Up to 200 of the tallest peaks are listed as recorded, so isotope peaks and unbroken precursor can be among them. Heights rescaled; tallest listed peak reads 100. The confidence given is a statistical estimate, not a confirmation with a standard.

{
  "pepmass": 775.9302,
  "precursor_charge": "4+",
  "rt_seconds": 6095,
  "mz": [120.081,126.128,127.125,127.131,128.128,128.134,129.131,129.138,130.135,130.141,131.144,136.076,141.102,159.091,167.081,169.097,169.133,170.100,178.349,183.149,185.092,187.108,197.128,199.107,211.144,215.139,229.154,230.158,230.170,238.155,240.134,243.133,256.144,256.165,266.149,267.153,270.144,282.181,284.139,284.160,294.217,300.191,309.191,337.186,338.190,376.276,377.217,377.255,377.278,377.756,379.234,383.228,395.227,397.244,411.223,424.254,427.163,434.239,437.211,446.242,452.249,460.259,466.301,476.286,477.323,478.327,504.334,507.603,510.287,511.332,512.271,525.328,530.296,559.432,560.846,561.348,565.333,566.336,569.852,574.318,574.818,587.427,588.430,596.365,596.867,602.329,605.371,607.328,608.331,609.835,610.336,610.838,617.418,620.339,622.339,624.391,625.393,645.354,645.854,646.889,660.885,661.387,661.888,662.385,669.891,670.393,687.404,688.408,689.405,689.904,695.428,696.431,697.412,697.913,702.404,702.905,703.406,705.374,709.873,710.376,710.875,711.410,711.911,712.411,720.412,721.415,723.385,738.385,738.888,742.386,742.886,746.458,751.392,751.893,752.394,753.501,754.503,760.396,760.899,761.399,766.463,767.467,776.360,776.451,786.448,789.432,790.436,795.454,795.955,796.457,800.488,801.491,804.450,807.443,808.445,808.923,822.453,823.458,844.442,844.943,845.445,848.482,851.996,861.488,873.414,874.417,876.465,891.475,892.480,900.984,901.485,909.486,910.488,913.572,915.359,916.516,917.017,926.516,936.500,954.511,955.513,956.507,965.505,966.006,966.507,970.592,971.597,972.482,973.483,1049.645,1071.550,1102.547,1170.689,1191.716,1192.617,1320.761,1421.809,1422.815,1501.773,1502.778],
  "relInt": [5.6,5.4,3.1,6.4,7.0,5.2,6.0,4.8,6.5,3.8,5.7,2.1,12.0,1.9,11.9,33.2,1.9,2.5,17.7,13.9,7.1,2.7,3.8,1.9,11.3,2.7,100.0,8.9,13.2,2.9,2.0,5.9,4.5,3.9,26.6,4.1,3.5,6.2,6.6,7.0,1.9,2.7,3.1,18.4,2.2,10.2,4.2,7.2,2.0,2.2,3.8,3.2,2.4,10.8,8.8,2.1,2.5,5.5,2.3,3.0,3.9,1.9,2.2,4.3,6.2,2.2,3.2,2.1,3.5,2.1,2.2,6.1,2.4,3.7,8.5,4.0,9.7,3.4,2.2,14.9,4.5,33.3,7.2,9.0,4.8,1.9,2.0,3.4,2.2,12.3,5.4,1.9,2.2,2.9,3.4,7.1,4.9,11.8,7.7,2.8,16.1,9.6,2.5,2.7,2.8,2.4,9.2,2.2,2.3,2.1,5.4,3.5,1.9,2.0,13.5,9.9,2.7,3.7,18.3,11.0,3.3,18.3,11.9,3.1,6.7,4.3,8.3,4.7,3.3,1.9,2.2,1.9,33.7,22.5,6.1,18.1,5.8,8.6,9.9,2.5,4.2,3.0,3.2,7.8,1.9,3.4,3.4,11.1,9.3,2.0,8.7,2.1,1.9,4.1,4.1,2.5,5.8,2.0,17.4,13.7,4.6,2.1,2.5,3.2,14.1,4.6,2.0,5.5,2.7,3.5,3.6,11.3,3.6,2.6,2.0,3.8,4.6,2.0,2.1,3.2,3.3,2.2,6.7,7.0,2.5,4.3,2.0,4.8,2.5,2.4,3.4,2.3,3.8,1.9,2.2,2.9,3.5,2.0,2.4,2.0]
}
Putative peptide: (tmt)-K(tmt)PS(ph)PAQAAETPALELPLPSVPAPAPL (almost certain, 98%)
Monoisotopic mass: 3099.7027 Da
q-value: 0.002
From protein: Negative elongation factor B (NELFB, Q8WX92)
Residues: 555-580
Observed mass: 3099.692 Da
Explained peaks: y_2 at 229.154; y_3 at 300.191; y_4 at 397.244; y_6 at 565.333; y_9 at 848.482; b_1 at 587.427; b_1 2+ at 294.217; b_5 2+ at 510.287; b_6 2+ at 574.318; b_7 2+ at 609.835; b_8 2+ at 645.354; b_9 2+ at 709.873; b_10 2+ at 760.396; b_11 2+ at 808.923; b_12 2+ at 844.442; b_13 2+ at 900.984; b_14 2+ at 965.505; y_2-H2O at 211.144; y_3-H2O at 282.181; y_4-H2O at 379.234; b_3-H3PO4 at 753.501; b_3-H3PO4 2+ at 377.255; b_6-H3PO4 at 1049.645; b_6-H3PO4 2+ at 525.328; b_7-H3PO4 2+ at 560.846; b_8-H3PO4 at 1191.716; b_8-H3PO4 2+ at 596.365; b_9-H3PO4 at 1320.761; b_9-H3PO4 2+ at 660.885; b_10-H3PO4 at 1421.809; b_10-H2O at 1501.773; b_10-H3PO4 2+ at 711.410; b_10-H2O 2+ at 751.392; b_12-H3PO4 2+ at 795.454; b_13-H3PO4 2+ at 851.996; b_14-H3PO4 2+ at 916.516; a_1 at 559.432; int PA-CO at 141.102; int PS-H2O at 167.081; int PA at 169.097; int VP-CO at 169.133; int PS at 185.092; int SV at 187.108; int VP at 197.128; int TP at 199.107; int LE-CO at 215.139; int APA at 240.134; int LE at 243.133; int PAP at 266.149; int TPA at 270.144; int PSV at 284.160; int PAPA at 337.186; int TPAL at 383.228; int PLPS at 395.227; int PALE at 411.223; int PAPAP at 434.239; int PSVPA at 452.249; whole tag at 230.170; reporter at 126.128; reporter at 127.125; reporter at 127.131; reporter at 128.128; reporter at 128.134; reporter at 129.131; reporter at 129.138; reporter at 130.135; reporter at 130.141; reporter at 131.144; int PA isotope at 170.100; y_2 isotope at 230.158; int PAP isotope at 267.153; int PAPA isotope at 338.190; b_3-H3PO4 2+ isotope at 377.756; b_7-H3PO4 2+ isotope at 561.348; y_6 isotope at 566.336; b_6 2+ isotope at 574.818; b_1 isotope at 588.430; b_8-H3PO4 2+ isotope at 596.867; b_7 2+ isotope at 610.336; b_7 2+ 2nd isotope at 610.838; b_8 2+ isotope at 645.854; b_9-H3PO4 2+ isotope at 661.387; b_9-H3PO4 2+ 2nd isotope at 661.888; b_9-H3PO4 2+ 3rd isotope at 662.385; b_9 2+ isotope at 710.376; b_9 2+ 2nd isotope at 710.875; b_10-H3PO4 2+ isotope at 711.911; b_10-H3PO4 2+ 2nd isotope at 712.411; b_10-H2O 2+ isotope at 751.893; b_10-H2O 2+ 2nd isotope at 752.394; b_3-H3PO4 isotope at 754.503; b_10 2+ isotope at 760.899; b_10 2+ 2nd isotope at 761.399; b_12-H3PO4 2+ isotope at 795.955; b_12-H3PO4 2+ 2nd isotope at 796.457; b_12 2+ isotope at 844.943; b_12 2+ 2nd isotope at 845.445; b_13 2+ isotope at 901.485; b_14-H3PO4 2+ isotope at 917.017; b_14 2+ isotope at 966.006; b_14 2+ 2nd isotope at 966.507; b_10-H3PO4 isotope at 1422.815; b_10-H2O isotope at 1502.778

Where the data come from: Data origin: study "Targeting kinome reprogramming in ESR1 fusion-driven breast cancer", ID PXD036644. Species listed for the study: Homo sapiens and Mus musculus. Digestion protease: trypsin. Instrument: LTQ Orbitrap, HCD.